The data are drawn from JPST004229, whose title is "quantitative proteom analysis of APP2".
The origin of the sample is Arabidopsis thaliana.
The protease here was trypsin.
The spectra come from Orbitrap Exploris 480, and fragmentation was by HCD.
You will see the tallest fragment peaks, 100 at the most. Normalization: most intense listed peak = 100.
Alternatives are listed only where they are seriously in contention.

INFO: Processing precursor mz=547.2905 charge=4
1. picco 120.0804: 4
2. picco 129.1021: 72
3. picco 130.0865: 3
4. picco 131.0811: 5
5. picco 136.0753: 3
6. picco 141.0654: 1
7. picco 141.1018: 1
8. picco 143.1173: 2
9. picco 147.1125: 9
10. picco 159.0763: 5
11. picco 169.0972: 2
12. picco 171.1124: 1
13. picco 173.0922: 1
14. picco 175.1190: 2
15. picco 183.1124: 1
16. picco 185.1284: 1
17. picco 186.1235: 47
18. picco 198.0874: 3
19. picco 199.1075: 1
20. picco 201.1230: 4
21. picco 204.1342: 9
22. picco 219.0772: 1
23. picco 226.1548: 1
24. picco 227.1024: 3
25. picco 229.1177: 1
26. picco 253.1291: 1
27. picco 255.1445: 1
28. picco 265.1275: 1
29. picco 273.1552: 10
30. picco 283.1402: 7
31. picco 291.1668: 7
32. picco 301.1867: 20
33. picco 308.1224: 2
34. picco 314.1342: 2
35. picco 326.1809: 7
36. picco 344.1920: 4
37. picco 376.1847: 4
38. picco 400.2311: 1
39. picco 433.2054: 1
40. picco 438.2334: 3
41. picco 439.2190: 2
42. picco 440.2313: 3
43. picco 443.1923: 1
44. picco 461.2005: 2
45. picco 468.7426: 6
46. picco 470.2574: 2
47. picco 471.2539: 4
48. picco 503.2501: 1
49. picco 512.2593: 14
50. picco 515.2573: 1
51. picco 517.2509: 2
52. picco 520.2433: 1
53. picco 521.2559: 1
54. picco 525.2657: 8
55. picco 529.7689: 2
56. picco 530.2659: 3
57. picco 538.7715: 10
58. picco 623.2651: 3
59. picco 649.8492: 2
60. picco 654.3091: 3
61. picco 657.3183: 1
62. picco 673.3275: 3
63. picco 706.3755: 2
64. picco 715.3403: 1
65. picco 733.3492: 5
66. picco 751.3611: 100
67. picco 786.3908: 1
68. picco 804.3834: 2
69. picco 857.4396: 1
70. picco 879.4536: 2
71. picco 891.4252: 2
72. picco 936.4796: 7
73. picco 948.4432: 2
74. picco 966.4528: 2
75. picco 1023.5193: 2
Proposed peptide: FLFTVKQLDASGKPDSFTGK
Estimated confidence: 0.90
Close rivals: none found
Formula: C101H156N24O30
Calculated monoisotopic mass: 2185.1419 Da
Mass error: -4.1 ppm
Explained intensity: 68%
Backbone bonds with an ion: 7 of 19
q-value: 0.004
Stretches of unproven order: F1-A10, D15-T18
Annotated peaks:
120.0804 → Imm-F
129.1021 → y1-H2O+
130.0865 → y1-NH3+
147.1125 → y1+
186.1235 → y2-H2O+
204.1342 → y2+
255.1445 → SGK-H2O internal
273.1552 → SGK internal
344.1920 → ASGK internal
376.1847 → y7++
440.2313 → y8++
468.7426 → y9++
503.2501 → y10-H2O++
512.2593 → y10++
538.7715 → y11-H2O++
654.3091 → y6+
733.3492 → y7-H2O+
751.3611 → y7+
879.4536 → y8+
936.4796 → y9+
1023.5193 → y10+